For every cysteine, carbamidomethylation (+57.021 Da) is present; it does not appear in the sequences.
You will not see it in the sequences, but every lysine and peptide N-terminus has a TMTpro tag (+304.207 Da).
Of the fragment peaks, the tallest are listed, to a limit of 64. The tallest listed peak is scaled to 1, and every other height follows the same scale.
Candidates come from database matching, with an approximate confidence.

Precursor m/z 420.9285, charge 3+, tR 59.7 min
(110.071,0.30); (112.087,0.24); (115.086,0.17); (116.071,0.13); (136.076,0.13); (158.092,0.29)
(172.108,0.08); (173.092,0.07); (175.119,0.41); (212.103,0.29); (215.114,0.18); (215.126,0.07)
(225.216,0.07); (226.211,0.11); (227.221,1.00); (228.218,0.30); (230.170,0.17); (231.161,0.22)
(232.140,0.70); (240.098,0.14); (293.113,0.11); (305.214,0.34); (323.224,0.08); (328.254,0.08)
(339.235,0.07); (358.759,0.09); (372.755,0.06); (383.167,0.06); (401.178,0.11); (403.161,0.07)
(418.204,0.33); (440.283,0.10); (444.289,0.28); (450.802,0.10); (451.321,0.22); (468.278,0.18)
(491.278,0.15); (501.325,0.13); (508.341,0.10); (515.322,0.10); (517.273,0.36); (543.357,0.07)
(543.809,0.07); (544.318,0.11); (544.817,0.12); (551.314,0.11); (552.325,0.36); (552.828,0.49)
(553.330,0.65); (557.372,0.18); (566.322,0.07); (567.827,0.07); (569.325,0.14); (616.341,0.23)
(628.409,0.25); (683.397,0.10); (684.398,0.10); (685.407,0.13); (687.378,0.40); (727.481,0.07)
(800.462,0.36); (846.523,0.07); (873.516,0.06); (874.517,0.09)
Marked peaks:
175.119 y1
232.140 y2
418.204 y4
517.273 y5
616.341 y6
687.378 y7
800.462 y8
231.161 b1^2+
323.224 b3^2+
372.755 b4^2+
450.802 b6^2+
515.322 b7^2+
158.092 y1-NH3
215.114 y2-NH3
401.178 y4-NH3
557.372 b2-NH3
628.409 b3-NH3
727.481 b4-NH3
112.087 imm R-NH3
305.214 whole tag
Proposed sequence: RIAVVGEGR
Probability: 99%
Molecular formula: C48[13C]7H98N16[15N]2O15 | Calculated monoisotopic mass: 1259.7635 Da | Share of listed intensity explained: 40% | Backbone bonds with an ion: 8 of 8 | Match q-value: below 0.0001 | From protein: WD repeat-containing protein 1 (WDR1, O75083) | Species: Homo sapiens | Order not fixed by the main ion series: none

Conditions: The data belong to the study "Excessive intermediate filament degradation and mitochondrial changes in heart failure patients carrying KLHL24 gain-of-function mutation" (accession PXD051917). Taxonomy: Homo sapiens. For digestion, trypsin was used. MS/MS on Orbitrap Exploris 480, fragmentation by HCD.